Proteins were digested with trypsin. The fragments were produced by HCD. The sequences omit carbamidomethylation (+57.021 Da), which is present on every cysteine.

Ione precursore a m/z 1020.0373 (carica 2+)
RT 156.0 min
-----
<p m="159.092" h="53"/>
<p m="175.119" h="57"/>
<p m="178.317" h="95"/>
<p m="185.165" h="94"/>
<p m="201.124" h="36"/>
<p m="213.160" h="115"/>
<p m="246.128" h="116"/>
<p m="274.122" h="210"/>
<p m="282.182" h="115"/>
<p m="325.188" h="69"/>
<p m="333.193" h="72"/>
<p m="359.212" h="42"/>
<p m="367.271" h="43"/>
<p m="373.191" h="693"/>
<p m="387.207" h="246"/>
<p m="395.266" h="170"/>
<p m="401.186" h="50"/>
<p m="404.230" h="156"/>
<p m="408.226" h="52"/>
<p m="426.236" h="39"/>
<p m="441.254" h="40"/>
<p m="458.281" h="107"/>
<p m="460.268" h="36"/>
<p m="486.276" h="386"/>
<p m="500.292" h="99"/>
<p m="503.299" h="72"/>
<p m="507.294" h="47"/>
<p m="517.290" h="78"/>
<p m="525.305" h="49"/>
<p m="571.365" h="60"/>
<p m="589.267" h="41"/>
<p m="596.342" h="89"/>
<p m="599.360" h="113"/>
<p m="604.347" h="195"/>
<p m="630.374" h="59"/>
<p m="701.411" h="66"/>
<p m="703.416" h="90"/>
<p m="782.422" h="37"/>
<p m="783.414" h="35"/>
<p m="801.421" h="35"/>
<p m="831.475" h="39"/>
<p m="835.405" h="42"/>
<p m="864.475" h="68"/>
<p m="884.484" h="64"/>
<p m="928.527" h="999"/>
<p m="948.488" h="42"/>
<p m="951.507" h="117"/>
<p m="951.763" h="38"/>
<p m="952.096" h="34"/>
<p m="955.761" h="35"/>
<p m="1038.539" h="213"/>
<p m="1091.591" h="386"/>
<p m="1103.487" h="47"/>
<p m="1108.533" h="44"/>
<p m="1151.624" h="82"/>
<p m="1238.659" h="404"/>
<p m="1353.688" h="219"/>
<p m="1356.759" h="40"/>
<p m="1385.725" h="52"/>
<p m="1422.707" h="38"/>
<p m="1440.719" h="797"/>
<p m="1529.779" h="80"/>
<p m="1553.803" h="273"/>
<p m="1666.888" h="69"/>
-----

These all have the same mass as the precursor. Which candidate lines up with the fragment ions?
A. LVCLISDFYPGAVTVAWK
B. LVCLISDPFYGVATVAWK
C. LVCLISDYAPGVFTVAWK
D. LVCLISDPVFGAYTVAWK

LVCLISDFYPGAVTVAWK, labeled A.

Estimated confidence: near certain, 99%
Matched peaks: 333.193 -> y2 | 404.230 -> y3 | 503.299 -> y4 | 604.347 -> y5 | 703.416 -> y6 | 831.475 -> y8 | 928.527 -> y9 | 1091.591 -> y10 | 1238.659 -> y11 | 1353.688 -> y12 | 1440.719 -> y13 | 1553.803 -> y14 | 1666.888 -> y15 | 213.160 -> b2 | 373.191 -> b3 | 486.276 -> b4 | 599.360 -> b5 | 801.421 -> b7 | 948.488 -> b8 | 387.207 -> y3-NH3 | 1422.707 -> y13-H2O | 783.414 -> b7-H2O | 185.165 -> a2 | 458.281 -> a4 | 571.365 -> a5 | 201.124 -> IS internal | 246.128 -> CL-CO internal | 274.122 -> CL internal | 325.188 -> PGAV internal | 426.236 -> PGAVT internal | 525.305 -> PGAVTV internal | 159.092 -> imm(W)